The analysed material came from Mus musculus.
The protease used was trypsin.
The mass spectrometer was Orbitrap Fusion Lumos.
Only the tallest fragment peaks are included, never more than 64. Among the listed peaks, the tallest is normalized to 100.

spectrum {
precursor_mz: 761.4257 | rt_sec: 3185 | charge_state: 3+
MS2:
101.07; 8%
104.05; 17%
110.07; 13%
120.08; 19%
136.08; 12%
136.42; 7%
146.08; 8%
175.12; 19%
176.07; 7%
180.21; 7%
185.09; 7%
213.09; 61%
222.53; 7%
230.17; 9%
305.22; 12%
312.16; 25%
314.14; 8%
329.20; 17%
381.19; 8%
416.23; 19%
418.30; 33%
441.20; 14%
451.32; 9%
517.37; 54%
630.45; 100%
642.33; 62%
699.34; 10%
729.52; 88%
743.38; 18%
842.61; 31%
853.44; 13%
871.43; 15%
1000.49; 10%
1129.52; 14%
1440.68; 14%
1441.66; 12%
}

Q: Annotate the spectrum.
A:
175.12 y1
329.20 y3
416.23 y4
642.33 y6
743.38 y7
871.43 y8
1129.52 y10
1440.68 y13
418.30 b1
517.37 b2
630.45 b3
729.52 b4
842.61 b5
185.09 SP internal
213.09 PD internal
441.20 PDVE internal
101.07 immonium Q
305.22 intact tag

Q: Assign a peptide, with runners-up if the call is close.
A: (+304.21)-LVLVLPDVEEQTPESPGR (secure)

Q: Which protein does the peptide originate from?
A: Germinal-center associated nuclear protein (Mcm3ap, Q9WUU9), residues 1354 to 1371.